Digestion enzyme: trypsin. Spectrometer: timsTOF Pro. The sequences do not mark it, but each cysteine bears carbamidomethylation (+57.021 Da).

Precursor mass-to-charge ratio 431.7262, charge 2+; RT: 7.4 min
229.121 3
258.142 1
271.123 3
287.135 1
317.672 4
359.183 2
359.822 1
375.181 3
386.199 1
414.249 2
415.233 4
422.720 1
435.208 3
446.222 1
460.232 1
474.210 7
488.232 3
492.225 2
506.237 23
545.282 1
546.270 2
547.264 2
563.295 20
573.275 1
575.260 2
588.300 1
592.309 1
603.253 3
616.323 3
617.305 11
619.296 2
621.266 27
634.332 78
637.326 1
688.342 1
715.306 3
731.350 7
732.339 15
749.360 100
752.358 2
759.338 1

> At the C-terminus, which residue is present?
Lysine (K).

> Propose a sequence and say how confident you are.
IDAMREK
Match confidence: 0.95
Alternatives: none found

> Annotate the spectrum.
229.12 b2, 258.14 y2-H2O, 317.67 y5^2+, 359.18 int. AMR, 375.18 y6^2+, 414.25 y3-H2O, 415.23 y3-NH3, 422.72 parent-H2O^2+, 474.21 int. DAMR, 545.28 y4-H2O, 546.27 y4-NH3, 563.30 y4, 616.32 y5-H2O, 617.31 y5-NH3, 634.33 y5, 731.35 y6-H2O, 732.34 y6-NH3, 749.36 y6

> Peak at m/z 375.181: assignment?
The peak at m/z 375.181 comes from y6^2+, that is, the last 6 residues (DAMREK), charge 2+.